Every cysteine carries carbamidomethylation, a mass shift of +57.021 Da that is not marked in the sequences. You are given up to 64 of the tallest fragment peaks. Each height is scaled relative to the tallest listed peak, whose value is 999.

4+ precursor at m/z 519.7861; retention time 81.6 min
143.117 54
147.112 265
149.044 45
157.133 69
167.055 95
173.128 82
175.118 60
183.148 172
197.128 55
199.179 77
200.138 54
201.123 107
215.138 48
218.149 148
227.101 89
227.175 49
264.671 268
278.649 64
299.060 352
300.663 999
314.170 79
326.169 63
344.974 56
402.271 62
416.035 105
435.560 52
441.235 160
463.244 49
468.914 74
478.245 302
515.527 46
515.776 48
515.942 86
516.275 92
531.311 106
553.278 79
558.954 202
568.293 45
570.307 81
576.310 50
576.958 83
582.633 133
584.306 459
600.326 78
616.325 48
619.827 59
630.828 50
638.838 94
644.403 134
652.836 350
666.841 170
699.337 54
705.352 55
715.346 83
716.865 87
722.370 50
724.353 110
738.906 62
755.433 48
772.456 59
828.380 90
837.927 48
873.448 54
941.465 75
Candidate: TARRDPEVLEHQLEALAK - 0.99
Calculated monoisotopic mass: 2075.1124 Da; Mass error: +1.4 ppm; Neutral mass: 2075.115 Da; Residues whose order the peaks leave open: T1-D5, P6-V8, L9-E10
Interpreted peaks: 147.112 [y1], 200.138 [y2-H2O], 201.123 [y2-NH3], 218.149 [y2], 227.101 [internal-PE], 300.663 [b5 2+], 314.170 [internal-LEA], 326.169 [internal-PEV], 402.271 [y4], 435.560 [b11 3+], 463.244 [b8 2+], 478.245 [b12 3+], 515.527 [prec-NH3 4+], 515.776 [prec-NH3 4+ isotope], 515.942 [b13 3+], 516.275 [b13 3+ isotope], 531.311 [y5], 558.954 [b14 3+], 568.293 [internal-PEVLE], 582.633 [b15 3+], 584.306 [b10 2+], 652.836 [b11 2+], 705.352 [internal-PEVLEH], 716.865 [b12 2+], 738.906 [y13 2+], 755.433 [y7-NH3], 772.456 [y7], 837.927 [b14 2+], 873.448 [b15 2+]

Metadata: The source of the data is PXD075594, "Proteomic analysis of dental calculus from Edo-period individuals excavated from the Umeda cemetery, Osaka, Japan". Conditions of this sample: organism: Homo sapiens; material: dental calculus (archaeological). The digest was prepared with trypsin. Tandem mass spectra were obtained on Q Exactive Plus by means of HCD fragmentation.